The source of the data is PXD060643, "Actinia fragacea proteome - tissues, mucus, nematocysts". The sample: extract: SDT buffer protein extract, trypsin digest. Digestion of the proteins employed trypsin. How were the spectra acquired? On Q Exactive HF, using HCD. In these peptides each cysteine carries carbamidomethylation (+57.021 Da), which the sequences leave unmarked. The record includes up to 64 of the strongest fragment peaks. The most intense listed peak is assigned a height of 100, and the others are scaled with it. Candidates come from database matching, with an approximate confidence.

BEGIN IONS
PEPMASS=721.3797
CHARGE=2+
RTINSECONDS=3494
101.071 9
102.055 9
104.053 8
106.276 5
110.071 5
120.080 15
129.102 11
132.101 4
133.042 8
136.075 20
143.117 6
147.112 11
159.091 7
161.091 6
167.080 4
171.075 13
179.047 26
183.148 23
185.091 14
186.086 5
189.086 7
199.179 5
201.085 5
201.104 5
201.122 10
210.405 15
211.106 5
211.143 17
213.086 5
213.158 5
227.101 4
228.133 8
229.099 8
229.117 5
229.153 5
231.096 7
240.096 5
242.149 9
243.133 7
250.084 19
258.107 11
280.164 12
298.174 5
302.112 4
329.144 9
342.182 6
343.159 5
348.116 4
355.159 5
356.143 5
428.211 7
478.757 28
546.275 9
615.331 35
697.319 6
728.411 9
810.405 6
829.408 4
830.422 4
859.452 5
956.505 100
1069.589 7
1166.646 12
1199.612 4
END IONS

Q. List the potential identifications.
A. TSSPLPMLPEELK (0.99)

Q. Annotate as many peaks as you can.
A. 102.055 (imm E); 104.053 (imm M); 129.102 (y(1)-H2O); 147.112 (y(1)); 161.091 (a(2)); 171.075 (b(2)-H2O); 189.086 (b(2)); 258.107 (b(3)-H2O); 280.164 (internal SPL-H2O); 298.174 (internal SPL); 342.182 (internal LPM); 355.159 (b(4)-H2O); 356.143 (internal PEE); 478.757 (y(8)++); 615.331 (y(5)); 697.319 (internal PMLPEE); 728.411 (y(6)); 859.452 (y(7)); 956.505 (y(8)); 1069.589 (y(9)); 1166.646 (y(10))

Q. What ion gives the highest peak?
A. That's y(8) at m/z 956.505, in other words the last 8 residues (PMLPEELK), charge 1+.

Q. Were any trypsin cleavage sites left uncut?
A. None present.